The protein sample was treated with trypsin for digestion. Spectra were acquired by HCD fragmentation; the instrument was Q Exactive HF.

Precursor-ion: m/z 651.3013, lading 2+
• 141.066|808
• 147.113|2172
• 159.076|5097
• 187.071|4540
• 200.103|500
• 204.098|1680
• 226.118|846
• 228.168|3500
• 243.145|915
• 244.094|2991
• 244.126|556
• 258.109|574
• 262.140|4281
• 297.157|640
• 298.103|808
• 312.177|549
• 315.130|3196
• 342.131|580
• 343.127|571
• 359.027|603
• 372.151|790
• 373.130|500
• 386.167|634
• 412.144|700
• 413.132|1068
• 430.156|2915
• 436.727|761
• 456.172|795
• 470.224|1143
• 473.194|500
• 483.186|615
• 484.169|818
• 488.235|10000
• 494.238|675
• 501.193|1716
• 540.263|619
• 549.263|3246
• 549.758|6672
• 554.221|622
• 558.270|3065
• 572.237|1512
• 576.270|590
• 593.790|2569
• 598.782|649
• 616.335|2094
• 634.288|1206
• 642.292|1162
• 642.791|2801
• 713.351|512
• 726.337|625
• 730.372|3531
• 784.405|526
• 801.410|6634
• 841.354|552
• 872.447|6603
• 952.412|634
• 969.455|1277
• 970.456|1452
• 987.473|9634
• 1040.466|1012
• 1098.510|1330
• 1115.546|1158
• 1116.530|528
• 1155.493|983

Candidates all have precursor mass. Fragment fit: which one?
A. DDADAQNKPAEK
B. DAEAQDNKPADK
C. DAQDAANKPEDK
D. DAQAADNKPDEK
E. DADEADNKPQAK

C.

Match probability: 99%
Annotation: 147.113 y1, 262.140 y2, 488.235 y4, 616.335 y5, 730.372 y6, 801.410 y7, 872.447 y8, 436.727 y8++, 987.473 y9, 494.238 y9++, 558.270 y10++, 593.790 y11++, 187.071 b2, 315.130 b3, 430.156 b4, 501.193 b5, 572.237 b6, 1040.466 b10, 1155.493 b11, 244.126 y2-H2O, 470.224 y4-H2O, 713.351 y6-NH3, 969.455 y9-H2O, 970.456 y9-NH3, 1098.510 y10-NH3, 549.263 y10-H2O++, 549.758 y10-NH3++, 298.103 b3-NH3, 412.144 b4-H2O, 413.132 b4-NH3, 483.186 b5-H2O, 484.169 b5-NH3, 554.221 b6-H2O, 159.076 a2, 642.292 prec-H2O++, 642.791 prec-NH3++, 200.103 internal AQ, 243.145 internal NK, 244.094 internal QD, 258.109 internal DAA, 342.131 internal PED, 372.151 internal DAAN, 386.167 internal AQDA